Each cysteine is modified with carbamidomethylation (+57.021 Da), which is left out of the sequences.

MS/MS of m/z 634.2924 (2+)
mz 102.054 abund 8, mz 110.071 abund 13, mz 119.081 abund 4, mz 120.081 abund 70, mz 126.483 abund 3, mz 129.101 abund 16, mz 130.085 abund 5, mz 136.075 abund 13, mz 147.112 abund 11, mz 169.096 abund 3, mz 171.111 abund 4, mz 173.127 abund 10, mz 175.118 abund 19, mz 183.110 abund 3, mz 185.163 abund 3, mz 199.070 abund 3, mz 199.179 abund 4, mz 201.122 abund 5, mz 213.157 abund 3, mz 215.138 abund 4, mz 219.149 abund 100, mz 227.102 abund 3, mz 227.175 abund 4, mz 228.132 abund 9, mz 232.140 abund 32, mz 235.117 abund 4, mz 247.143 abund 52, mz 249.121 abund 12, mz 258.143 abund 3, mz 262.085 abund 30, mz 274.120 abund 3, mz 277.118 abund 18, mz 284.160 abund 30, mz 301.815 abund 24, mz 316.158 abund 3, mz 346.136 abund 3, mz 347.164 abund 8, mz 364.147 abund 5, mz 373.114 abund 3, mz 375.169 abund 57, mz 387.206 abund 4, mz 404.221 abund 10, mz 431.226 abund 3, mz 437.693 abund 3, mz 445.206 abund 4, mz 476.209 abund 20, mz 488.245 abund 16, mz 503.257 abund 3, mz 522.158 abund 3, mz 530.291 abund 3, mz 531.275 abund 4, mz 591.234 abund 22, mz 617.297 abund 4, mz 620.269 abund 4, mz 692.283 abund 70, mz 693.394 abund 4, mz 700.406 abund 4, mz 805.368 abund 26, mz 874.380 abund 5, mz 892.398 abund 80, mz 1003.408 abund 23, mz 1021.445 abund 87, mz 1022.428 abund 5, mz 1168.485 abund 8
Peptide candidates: {"VFESLTDEDGR": "very high, 99%"}
Molecular formula: C53H82N14O22
Mass error: -2.0 ppm
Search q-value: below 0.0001
Protein's organism: Sordaria macrospora
Labelled peaks: {"E immonium": 102.054, "F immonium": 120.081, "internal SL-CO": 173.127, "y1": 175.118, "internal SL": 201.122, "internal LT": 215.138, "a2": 219.149, "y2": 232.140, "b2": 247.143, "internal FE-CO": 249.121, "internal FE": 277.118, "internal FES-H2O": 346.136, "y3": 347.164, "internal FES": 364.147, "y8-H2O^2": 437.693, "b4-H2O": 445.206, "y4": 476.209, "y5": 591.234, "y6": 692.283, "y7": 805.368, "y8-H2O": 874.380, "y8": 892.398, "y9": 1021.445}

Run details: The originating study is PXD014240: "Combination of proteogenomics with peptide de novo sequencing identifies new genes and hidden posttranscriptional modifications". The biological source of the sample is Sordaria macrospora. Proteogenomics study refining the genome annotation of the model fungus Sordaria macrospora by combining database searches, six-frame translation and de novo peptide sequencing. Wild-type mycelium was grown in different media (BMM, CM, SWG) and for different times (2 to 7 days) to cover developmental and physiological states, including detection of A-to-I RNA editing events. Sample conditions: strain: R19027 (wild type); genotype: wild type; genome: PRJNA391581; material: mycelium; time: 7 days; medium: BMM liquid medium; method: trypsin digestion, pH 8. For digestion, trypsin was used.